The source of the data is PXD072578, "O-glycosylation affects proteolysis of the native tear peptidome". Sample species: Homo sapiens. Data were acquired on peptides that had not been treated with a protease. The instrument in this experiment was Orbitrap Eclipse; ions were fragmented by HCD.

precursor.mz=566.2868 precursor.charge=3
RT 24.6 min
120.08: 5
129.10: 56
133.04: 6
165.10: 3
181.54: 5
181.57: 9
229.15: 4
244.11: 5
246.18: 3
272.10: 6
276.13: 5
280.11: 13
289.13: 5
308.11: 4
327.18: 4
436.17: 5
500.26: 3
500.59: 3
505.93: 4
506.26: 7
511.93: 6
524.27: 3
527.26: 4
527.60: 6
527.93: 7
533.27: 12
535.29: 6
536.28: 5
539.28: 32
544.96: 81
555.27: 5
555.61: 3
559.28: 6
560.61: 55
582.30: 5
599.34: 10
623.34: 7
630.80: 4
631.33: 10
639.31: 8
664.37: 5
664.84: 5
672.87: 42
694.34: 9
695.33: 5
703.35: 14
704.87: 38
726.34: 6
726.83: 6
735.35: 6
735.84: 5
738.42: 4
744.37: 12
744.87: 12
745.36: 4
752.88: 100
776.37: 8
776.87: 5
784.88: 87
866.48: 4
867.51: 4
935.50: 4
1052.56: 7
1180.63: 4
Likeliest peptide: KC[Carbamidomethyl]FQWQRNM[Oxidation]RKV (confidence 0.90)
Elemental formula: C73H117N25O18S2; Calculated monoisotopic mass: 1695.8450 Da; Organism: Homo sapiens; Residues the ladder does not order: Q4-R10, K11-V12
Assignments: 120.08 [imm F], 133.04 [imm C(cam)], 229.15 [y2-NH3], 246.18 [y2], 272.10 [b2-NH3], 289.13 [b2], 436.17 [internal C[Carbamidomethyl]FQ], 544.96 [precursor-CH4SO^3], 560.61 [precursor-NH3^3], 631.33 [y9^2], 672.87 [y10-CH4SO^2], 704.87 [y10^2], 726.34 [b10^2], 752.88 [y11-CH4SO^2], 776.37 [y11-NH3^2], 784.88 [y11^2]